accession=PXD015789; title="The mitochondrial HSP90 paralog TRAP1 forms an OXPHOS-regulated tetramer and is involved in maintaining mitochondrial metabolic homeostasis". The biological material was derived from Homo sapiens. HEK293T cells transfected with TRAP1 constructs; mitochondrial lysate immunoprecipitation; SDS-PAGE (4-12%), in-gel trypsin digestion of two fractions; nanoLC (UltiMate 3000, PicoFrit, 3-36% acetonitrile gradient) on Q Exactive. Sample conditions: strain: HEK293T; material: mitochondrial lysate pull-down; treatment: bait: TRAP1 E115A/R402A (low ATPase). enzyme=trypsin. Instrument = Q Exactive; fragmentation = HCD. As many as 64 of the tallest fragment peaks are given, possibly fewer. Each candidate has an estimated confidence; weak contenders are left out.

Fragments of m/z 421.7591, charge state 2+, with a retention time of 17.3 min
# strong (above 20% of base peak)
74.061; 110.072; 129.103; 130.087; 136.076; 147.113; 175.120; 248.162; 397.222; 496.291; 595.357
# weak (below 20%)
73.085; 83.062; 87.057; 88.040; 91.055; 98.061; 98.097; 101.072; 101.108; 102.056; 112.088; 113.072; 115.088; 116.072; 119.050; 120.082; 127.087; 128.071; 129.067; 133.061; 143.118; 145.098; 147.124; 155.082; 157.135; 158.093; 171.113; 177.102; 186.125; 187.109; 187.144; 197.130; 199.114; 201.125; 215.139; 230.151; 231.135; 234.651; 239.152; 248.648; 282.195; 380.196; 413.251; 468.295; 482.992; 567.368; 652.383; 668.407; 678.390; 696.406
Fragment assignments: 147.11 [y1+ +K] | 248.16 [y2+ +T] | 282.20 [b2+ +(+26.02)-VR] | 397.22 [b3+ +D] | 496.29 [b4+ +V] | 248.65 [b4++] | 595.36 [b5+ +V] | 696.41 [b6+ +T] | 129.10 [y1-H2O+] | 130.09 [y1-NH3+] | 230.15 [y2-H2O+] | 231.14 [y2-NH3+] | 215.14 [y4-NH3++] | 380.20 [b3-NH3+] | 678.39 [b6-H2O+] | 98.10 [a1+] | 468.30 [a4+] | 567.37 [a5+] | 413.25 [precursor-NH3++] | 201.13 [internal-VT] | 74.06 [T immonium] | 88.04 [D immonium] | 101.11 [K immonium] | 112.09 [R-NH3 immonium]
Possible identities:
- (+26.02)-VRDVVTK [probable]
Calculated mass: 841.5022 Da
Mass error: +1.8 ppm
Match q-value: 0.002
Source protein: Heat shock protein 75 kDa, mitochondrial (TRAP1, Q12931)
Protein positions: 270-276
Organism: Homo sapiens
Residues the ladder does not order: V1-R2